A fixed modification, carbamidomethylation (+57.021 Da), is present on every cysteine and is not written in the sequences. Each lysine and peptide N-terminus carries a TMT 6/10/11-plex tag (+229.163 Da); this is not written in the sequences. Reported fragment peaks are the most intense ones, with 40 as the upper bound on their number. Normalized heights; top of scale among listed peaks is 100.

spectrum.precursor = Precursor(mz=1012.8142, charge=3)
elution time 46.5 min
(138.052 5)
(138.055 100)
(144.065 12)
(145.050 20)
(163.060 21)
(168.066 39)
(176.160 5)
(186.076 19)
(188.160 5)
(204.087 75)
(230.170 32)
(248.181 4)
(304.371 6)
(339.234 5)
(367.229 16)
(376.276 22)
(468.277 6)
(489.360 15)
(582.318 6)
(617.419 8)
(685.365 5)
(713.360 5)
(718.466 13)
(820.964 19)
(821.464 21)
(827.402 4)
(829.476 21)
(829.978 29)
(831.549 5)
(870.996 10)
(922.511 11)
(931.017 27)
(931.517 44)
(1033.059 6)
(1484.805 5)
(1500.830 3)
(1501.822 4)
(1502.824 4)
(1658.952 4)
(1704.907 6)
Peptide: HTNMN(+1378.48)LTQLK
Confidence: 0.90
Error: +2.1 ppm; Bond coverage: 9 of 9
Explained peaks: [(138.055, "HexNAc fragment"), (144.065, "HexNAc fragment"), (168.066, "HexNAc-2H2O"), (186.076, "HexNAc-H2O"), (204.087, "HexNAc"), (230.170, "tag ion"), (339.234, "a1"), (367.229, "b1"), (376.276, "y1"), (468.277, "b2"), (489.360, "y2"), (582.318, "b3"), (617.419, "y3"), (685.365, "a4"), (713.360, "b4"), (718.466, "y4"), (827.402, "b5"), (829.476, "Y0++"), (829.978, "Y0++ iso1"), (831.549, "y5"), (931.017, "Y1++"), (931.517, "Y1++ iso1")]

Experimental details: Source species: Homo sapiens. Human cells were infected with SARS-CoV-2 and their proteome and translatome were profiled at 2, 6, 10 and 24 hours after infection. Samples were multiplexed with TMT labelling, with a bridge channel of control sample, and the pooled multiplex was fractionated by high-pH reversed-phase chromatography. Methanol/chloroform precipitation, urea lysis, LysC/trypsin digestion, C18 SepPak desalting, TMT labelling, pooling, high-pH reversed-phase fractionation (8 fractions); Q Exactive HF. Experimental condition: run type: fraction series; material: cells; fraction: 6. The digesting enzyme was trypsin. The fragmentation method was HCD, and the measurements were made on Q Exactive HF.